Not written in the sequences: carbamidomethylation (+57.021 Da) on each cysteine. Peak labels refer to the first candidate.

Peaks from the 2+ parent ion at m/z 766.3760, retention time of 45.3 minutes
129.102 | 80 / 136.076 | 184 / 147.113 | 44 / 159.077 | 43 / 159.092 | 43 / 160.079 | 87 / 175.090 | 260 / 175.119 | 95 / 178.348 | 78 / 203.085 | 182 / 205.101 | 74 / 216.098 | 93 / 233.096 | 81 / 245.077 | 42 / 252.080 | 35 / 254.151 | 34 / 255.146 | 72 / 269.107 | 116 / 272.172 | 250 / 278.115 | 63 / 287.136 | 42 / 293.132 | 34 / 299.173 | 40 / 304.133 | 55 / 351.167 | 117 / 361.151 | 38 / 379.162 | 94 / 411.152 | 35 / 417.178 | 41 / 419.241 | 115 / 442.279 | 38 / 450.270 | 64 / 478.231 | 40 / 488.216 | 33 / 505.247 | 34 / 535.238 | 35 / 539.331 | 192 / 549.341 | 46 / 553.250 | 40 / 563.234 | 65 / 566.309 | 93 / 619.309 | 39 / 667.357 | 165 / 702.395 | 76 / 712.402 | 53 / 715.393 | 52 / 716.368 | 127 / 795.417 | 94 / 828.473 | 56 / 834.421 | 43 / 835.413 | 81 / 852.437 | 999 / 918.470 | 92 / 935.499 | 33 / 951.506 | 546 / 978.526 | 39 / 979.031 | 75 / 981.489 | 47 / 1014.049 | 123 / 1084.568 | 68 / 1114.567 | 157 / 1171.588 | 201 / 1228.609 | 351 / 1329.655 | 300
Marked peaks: {"imm(Y)": 136.08, "int. TG": 159.08, "a2": 175.09, "y1": 175.12, "b2": 203.09, "int. MT-CO": 205.10, "int. TGG": 216.10, "int. MT": 233.10, "y2-NH3": 255.15, "y2": 272.17, "int. GGY": 278.12, "int. GQT": 287.14, "b3": 304.13, "b4": 361.15, "int. TGGY": 379.16, "y3": 419.24, "b6-H2O": 563.23, "y4": 566.31, "y5": 667.36, "y6": 795.42, "y7-H2O": 834.42, "y7-NH3": 835.41, "y7": 852.44, "y8": 951.51, "y9": 1114.57, "y10": 1171.59, "y11": 1228.61, "y12": 1329.66}
Putative peptide: AMTGGYVGQTFFPR (very high)
Modifications: none
Monoisotopic mass: 1530.7289 Da
Bonds covered: 12 of 13
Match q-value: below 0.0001
Protein's organism: Arabidopsis thaliana
Observed mass: 1530.737 Da
Order not fixed by the main ion series: A1-M2
Probably co-isolated: M[+15.9949]TPTKPMVVETFSEYPPLGR, 3+, precursor 766.05. Ions: y4 442.28, y5 539.33, y6 702.40, y8 918.47

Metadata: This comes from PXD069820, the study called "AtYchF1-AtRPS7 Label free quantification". Sample species: Arabidopsis thaliana. Conditions of this sample: material: whole seedlings; time: 11 days old. The proteins underwent trypsin digestion. Spectra from Orbitrap Fusion Lumos, fragmentation method HCD.